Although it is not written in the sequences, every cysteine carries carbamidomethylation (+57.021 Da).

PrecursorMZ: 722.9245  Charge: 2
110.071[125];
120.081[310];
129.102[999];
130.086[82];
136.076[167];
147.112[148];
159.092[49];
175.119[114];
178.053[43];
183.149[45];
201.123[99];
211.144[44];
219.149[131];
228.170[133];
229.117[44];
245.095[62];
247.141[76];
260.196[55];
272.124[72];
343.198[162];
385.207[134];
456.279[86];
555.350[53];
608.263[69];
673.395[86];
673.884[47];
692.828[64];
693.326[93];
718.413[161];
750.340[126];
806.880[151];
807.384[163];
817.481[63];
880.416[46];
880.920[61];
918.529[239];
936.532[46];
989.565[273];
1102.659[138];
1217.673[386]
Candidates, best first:
1) VKDLATVYVD[Dehydrated]VLK (85%)
PTMs: dehydration on D10; Calculated mass: 1443.8337 Da; Precursor error: +0.5 ppm; Cleavages seen: 11 of 12; Protein's organism: Homo sapiens; Neutral mass: 1443.834 Da; Order taken from the database: D10-V11
Peaks accounted for: 129.102 [y1-H2O]; 1217.673 [y11]; 989.565 [b9]; 918.529 [y8]; 136.076 [imm(Y)]; 343.198 [b3]; 718.413 [y6]; 147.112 [y1]; 1102.659 [y10]; 228.170 [b2]; 201.123 [internal TV]; 673.395 [y12 2+]; 456.279 [b4]; 130.086 [y1-NH3]; 817.481 [y7]; 260.196 [y2]; 555.350 [y5]; 211.144 [b2-NH3]; 229.117 [internal DL]

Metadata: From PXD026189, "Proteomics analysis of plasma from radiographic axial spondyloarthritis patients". Sample source (organism): Homo sapiens. Experimental condition: material: depleted plasma; treatment: adalimumab; clinical group: axial spondyloarthritis, non-responder. The proteins had been digested by trypsin. Tandem mass spectra were obtained on Q Exactive HF.